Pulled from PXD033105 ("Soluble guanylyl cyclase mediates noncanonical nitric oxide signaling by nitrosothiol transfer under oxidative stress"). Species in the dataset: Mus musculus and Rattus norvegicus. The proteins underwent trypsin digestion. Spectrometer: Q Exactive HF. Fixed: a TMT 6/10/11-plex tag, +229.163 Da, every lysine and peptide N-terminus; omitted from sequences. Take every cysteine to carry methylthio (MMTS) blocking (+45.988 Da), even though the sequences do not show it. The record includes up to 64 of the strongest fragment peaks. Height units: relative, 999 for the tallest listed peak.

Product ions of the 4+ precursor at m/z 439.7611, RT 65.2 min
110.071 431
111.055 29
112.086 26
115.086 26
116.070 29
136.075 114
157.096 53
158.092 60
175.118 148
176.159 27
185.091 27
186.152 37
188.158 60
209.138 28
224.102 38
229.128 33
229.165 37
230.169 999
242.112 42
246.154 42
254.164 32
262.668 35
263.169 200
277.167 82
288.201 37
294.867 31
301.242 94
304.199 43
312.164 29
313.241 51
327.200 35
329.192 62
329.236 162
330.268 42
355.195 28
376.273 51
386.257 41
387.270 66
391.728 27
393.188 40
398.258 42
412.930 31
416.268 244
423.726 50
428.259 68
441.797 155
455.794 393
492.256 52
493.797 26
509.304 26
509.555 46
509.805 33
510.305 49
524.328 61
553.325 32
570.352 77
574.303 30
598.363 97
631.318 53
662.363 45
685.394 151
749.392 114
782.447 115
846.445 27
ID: VSHKPSGLVM[Oxidation]AR, 99%
Mods: oxidation on M10; Mass error: -4.4 ppm; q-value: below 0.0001; Measured neutral mass: 1755.015 Da
Peak annotations: 110.07 [imm H], 112.09 [imm R-NH3], 157.10 [PS-CO internal], 158.09 [y1-NH3], 175.12 [y1], 185.09 [PS internal], 224.10 [PSG-H2O internal], 229.13 [y2-NH3], 230.17 [whole tag], 242.11 [PSG internal], 246.15 [y2], 277.17 [b3 2+], 301.24 [a1], 304.20 [b4 3+], 329.19 [y3-CH4SO], 329.24 [b1], 355.20 [PSGL internal], 391.73 [y8-CH4SO 2+], 393.19 [y3], 398.26 [b2-H2O], 416.27 [b2], 423.73 [y8 2+], 428.26 [y4-CH4SO], 455.79 [b4 2+], 492.26 [y4], 553.33 [b3], 598.36 [y6-CH4SO], 662.36 [y6], 685.39 [y7-CH4SO], 749.39 [y7], 782.45 [b11-H2O 2+], 846.45 [y8]